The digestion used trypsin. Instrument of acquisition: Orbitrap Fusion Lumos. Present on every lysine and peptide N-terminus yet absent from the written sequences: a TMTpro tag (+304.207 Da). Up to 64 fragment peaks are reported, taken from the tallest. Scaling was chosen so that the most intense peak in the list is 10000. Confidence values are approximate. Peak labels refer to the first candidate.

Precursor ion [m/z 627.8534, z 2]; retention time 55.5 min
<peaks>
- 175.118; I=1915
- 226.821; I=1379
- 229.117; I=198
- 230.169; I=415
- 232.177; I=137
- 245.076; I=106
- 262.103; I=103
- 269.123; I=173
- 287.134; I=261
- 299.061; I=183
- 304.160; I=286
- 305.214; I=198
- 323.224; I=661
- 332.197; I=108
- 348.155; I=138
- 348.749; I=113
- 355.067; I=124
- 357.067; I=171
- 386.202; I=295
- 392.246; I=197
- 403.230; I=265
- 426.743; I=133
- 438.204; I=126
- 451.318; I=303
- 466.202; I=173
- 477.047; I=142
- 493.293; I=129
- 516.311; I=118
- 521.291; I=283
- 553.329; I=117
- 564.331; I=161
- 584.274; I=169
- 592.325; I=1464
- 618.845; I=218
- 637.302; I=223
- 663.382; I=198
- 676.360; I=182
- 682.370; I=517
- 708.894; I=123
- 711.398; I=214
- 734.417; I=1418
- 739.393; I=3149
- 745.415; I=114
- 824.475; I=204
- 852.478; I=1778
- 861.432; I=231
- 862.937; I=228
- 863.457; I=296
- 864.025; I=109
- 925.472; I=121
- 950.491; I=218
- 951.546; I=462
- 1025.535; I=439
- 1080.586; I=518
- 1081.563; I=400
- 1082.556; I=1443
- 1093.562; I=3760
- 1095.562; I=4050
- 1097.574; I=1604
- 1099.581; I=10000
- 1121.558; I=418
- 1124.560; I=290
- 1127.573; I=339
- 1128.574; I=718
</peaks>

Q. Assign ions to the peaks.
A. y1 = 175.118; y2 = 304.160; y3 = 403.230; y4 = 516.311; y5 = 663.382; y5(2+) = 332.197; y6 = 734.417; y7 = 863.457; b1 = 392.246; b2 = 521.291; b3 = 592.325; b4 = 739.393; b5 = 852.478; b6 = 951.546; b7 = 1080.586; y2-17 = 287.134; y3-17 = 386.202; a2 = 493.293; a3 = 564.331; a4 = 711.398; prec-18(2+) = 618.845; internal EAF = 348.155; whole tag = 305.214

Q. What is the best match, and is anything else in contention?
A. SEAFIVER (99%)

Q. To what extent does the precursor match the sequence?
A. By calculation the m/z is 627.8543, which means an error of -1.4 ppm.